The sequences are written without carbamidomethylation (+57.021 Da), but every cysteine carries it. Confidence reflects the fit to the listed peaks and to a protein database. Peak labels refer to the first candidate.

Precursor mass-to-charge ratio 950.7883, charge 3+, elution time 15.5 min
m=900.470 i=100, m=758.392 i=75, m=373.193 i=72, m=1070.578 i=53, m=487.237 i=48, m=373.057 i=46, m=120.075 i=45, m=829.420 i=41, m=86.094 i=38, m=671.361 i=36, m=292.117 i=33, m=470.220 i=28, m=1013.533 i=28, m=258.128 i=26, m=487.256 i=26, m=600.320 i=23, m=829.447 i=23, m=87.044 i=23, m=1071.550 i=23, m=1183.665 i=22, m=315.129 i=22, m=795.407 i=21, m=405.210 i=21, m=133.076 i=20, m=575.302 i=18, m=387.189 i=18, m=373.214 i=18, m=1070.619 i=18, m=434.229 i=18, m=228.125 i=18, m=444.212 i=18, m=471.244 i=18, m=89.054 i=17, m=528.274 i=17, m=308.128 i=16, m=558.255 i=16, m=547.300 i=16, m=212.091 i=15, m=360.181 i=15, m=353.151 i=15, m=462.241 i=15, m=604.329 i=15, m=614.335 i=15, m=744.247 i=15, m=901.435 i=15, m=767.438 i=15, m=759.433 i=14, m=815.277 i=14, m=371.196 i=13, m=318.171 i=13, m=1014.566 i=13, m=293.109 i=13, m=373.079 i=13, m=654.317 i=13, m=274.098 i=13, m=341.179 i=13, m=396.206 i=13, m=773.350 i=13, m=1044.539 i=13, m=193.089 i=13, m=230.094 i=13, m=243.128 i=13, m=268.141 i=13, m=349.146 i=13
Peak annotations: 373.21 is y3, 487.26 is y4, 600.32 is y5, 671.36 is y6, 758.39 is y7, 829.45 is y8, 900.47 is y9, 1013.53 is y10, 1070.58 is y11, 1183.67 is y12, 292.12 is b3, 405.21 is b4, 462.24 is b5, 575.30 is b6, 795.41 is b8, 470.22 is y4-NH3, 654.32 is y6-NH3, 371.20 is y7-NH3(2+), 387.19 is b4-H2O, 444.21 is b5-H2O, 614.34 is b7-H2O, 243.13 is EL internal, 293.11 is YE internal, 86.09 is imm. L/I
Peptide: SGFLGLGYELDDNDGNLGIAASALNPEK
How sure: very strong
PTMs: none
Calculated monoisotopic mass: 2849.3719 Da
Mass error: -10.1 ppm
Intensity explained: 46%
Precursor neutral mass: 2849.343 Da

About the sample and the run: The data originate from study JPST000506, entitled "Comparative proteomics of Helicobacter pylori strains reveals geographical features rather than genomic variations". Sample details: organism: Helicobacter pylori. Proteolytic enzyme: trypsin.